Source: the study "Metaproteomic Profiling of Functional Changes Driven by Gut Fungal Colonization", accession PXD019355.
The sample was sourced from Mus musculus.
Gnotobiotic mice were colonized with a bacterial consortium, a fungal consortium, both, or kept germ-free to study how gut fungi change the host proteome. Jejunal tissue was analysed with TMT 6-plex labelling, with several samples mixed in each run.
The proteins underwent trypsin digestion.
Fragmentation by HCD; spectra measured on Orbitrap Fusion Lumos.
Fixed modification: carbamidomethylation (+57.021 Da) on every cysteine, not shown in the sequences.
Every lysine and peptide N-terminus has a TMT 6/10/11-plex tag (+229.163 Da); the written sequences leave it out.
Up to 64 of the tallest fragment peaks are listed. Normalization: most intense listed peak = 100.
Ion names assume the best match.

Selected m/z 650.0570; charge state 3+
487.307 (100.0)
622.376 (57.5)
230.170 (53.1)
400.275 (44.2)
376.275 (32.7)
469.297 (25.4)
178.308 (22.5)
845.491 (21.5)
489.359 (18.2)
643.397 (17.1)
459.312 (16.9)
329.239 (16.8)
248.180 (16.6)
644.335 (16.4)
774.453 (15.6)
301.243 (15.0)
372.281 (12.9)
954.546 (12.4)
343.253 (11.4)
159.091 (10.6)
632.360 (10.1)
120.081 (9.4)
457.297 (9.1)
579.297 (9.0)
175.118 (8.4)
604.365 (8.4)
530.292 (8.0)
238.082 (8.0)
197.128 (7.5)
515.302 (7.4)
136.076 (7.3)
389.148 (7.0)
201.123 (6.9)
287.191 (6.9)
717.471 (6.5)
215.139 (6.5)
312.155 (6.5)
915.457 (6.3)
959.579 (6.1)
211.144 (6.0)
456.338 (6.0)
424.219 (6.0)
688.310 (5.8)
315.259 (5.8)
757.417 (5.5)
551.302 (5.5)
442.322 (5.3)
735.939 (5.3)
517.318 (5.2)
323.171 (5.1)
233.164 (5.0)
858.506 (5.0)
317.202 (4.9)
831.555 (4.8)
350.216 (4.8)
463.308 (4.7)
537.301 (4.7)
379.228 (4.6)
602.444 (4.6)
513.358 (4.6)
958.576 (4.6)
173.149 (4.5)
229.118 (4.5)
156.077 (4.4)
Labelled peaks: 230.170 = intact tag; 315.259 = a1; 343.253 = b1; 376.275 = y1; 489.359 = y2; 517.318 = b3; 602.444 = y3; 717.471 = y4; 774.453 = b6; 845.491 = b7; 958.576 = b8
Suggested sequence: ISSVTGAICLDILK (99%)
PTMs: only the fixed ones
Precursor mass error: +0.6 ppm
Bonds covered: 9 of 13
Protein's organism: Mus musculus
Precursor neutral mass: 1947.149 Da
Cleavage: one end was not made by the enzyme
Order not shown by the fragments: V4-G6, C9-L10